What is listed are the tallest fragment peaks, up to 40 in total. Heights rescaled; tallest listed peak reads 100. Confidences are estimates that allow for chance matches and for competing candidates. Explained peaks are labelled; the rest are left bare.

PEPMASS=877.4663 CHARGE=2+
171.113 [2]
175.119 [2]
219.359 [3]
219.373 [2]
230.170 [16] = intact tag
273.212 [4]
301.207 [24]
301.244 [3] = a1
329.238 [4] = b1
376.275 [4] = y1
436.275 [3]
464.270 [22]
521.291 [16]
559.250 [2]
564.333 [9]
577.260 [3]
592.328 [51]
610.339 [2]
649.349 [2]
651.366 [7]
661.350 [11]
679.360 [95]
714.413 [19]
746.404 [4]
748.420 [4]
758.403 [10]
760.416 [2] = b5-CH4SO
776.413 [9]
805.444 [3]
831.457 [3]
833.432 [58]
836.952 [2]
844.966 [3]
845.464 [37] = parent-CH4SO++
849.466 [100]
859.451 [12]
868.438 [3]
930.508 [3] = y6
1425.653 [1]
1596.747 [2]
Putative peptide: (tmt)-VNSM(ox)FPEAQEK(tmt) - 90%
Elemental formula: C71[13C]8H126N16[15N]2O24S; Calculated monoisotopic mass: 1752.9122 Da; Precursor error: +3.3 ppm; Share of listed intensity explained: 12%; Bonds covered: 3 of 10; Neutral mass: 1752.918 Da; Order not shown by the fragments: N2-F5, P6-E10

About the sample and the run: The biological source of the sample is Oceanidesulfovibrio marinus. Sample details: run type: fraction series; strain: CS1; material: cells. enzyme=trypsin. Instrument: Q Exactive Plus (fragmentation by HCD).